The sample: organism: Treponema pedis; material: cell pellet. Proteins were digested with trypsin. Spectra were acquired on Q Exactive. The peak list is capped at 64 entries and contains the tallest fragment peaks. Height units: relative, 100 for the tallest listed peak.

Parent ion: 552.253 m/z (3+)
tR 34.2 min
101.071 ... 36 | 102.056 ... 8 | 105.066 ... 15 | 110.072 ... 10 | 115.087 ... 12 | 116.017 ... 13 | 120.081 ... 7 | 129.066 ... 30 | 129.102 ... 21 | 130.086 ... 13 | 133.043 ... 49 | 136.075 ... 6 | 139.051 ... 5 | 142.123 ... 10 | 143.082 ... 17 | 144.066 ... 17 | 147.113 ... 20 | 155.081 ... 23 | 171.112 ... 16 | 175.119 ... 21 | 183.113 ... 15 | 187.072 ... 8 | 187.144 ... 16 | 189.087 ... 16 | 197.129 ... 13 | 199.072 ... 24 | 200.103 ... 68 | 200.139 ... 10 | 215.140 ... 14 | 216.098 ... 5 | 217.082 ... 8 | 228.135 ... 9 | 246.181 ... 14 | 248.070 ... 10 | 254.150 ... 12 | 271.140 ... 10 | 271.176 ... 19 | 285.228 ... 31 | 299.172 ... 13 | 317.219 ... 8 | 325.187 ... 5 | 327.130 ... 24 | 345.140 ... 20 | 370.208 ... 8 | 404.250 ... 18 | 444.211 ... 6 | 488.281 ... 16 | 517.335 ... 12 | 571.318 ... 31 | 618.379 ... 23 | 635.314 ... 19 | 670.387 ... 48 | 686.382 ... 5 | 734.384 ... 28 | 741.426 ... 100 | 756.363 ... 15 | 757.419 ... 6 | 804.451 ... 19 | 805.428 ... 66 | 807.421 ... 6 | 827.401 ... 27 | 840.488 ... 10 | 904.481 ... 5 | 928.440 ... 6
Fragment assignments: {"y1": 147.113, "y2": 246.181, "y3": 317.219, "y4": 404.250, "y5": 517.335, "y6": 618.379, "y8": 804.451, "b2": 217.082, "b3": 345.140, "b4": 444.211, "y1-H2O": 129.102, "y1-NH3": 130.086, "b2-H2O": 199.072, "b3-H2O": 327.130, "a2": 189.087, "Imm-Q": 101.071, "Imm-E": 102.056, "Imm-C(cam)": 133.043}
Rank 1: DTQVSC(cam)C(cam)GETLSAVK (99%)
Modified residues: carbamidomethylation on C6 and carbamidomethylation on C7
Elemental formula: C65H111N19O27S2
Theoretical neutral mass: 1653.7338 Da
Matched intensity: 28%
Order taken from the database: D1-T2, S5-C7, G8-E9
Further peaks fit a co-eluting peptide: AGAVAVM(ox)ALER [z=2] - b2 129.066, y1 175.119, b3 200.103, b4 299.172, b5 370.208, y4 488.281, y6 734.384, y7 805.428